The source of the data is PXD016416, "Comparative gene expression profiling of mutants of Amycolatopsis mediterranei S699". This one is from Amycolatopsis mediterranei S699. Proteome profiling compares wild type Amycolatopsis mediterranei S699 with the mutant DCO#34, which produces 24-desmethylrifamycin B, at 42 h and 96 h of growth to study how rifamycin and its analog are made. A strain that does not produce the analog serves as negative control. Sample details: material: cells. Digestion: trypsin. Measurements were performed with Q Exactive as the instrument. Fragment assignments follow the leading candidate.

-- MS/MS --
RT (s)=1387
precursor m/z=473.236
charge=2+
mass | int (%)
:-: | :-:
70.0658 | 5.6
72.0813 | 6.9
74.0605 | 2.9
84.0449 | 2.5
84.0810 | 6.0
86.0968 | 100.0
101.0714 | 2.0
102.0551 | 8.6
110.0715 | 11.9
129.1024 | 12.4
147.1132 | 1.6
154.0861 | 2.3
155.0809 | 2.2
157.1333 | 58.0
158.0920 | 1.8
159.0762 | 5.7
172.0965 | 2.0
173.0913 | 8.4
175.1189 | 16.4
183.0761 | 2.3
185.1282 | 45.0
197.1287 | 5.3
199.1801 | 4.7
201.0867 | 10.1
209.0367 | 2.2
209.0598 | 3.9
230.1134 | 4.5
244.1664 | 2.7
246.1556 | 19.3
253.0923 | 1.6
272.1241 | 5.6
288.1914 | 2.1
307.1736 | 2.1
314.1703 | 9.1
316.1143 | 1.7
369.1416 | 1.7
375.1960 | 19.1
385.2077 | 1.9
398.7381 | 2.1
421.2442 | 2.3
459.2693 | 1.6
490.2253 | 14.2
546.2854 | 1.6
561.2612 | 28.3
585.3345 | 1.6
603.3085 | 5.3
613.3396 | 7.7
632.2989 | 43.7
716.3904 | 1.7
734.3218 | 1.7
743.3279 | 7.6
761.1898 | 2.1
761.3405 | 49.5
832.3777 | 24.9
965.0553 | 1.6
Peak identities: [(175.12, "y1"), (246.16, "y2"), (375.20, "y3"), (490.23, "y4"), (561.26, "y5"), (632.30, "y6"), (761.34, "y7"), (832.38, "y8"), (185.13, "b2"), (314.17, "b3"), (385.21, "b4"), (158.09, "y1-NH3"), (743.33, "y7-H2O"), (157.13, "a2"), (173.09, "int(AE-CO)"), (183.08, "int(AE-H2O)"), (201.09, "int(AE)"), (272.12, "int(AEA)"), (316.11, "int(ADE)"), (84.04, "imm E-H2O"), (86.10, "imm L/I"), (102.06, "imm E")]
Ranked matches:
  LAEAADEAR (0.99)
Modified residues: none
Elemental formula: C38H64N12O16
Bond coverage: 8 of 8
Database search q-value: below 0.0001
Protein's organism: Amycolatopsis mediterranei
Measured neutral mass: 944.457 Da